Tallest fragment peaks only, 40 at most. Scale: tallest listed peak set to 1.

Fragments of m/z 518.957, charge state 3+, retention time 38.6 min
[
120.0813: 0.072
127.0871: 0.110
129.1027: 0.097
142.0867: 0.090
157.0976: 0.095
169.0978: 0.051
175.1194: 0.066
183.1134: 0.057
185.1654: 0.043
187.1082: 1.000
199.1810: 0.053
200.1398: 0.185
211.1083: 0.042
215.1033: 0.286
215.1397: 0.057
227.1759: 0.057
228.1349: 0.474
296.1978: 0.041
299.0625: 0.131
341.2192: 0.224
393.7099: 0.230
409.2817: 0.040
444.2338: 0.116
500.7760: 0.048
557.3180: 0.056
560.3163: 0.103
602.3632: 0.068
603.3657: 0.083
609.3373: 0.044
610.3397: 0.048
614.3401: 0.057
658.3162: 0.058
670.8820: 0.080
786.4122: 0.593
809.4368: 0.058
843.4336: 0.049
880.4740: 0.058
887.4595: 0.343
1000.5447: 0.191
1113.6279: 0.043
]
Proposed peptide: DVLNLLTPEQREK
Assignment confidence: high, 99%
Alternative assignments: nothing close
Mods: none
Elemental formula: C67H115N19O23
Explained intensity: 77%
Organism: Candidatus Nitrospira
Observed mass: 1553.849 Da
Residues the ladder does not order: D1-V2, P8-E9, Q10-K13
Peaks accounted for:
187.11	a2+
786.41	y6+
228.13	int LN
887.46	y7+
215.10	b2+
393.71	y6++
341.22	int LNL
1000.54	y8+
200.14	int LN-CO
444.23	y7++
560.32	y4+
129.10	y1-H2O+
670.88	y11++
614.34	y10++
227.18	int LL
215.14	int LT
557.32	y9++
199.18	int LL-CO
500.78	y8++
1113.63	y9+

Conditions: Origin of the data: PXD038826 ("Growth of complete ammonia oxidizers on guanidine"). This sample is of Candidatus Nitrospira inopinata origin. The enzyme used for digestion was trypsin. Instrument: Q Exactive HF; fragmentation: HCD.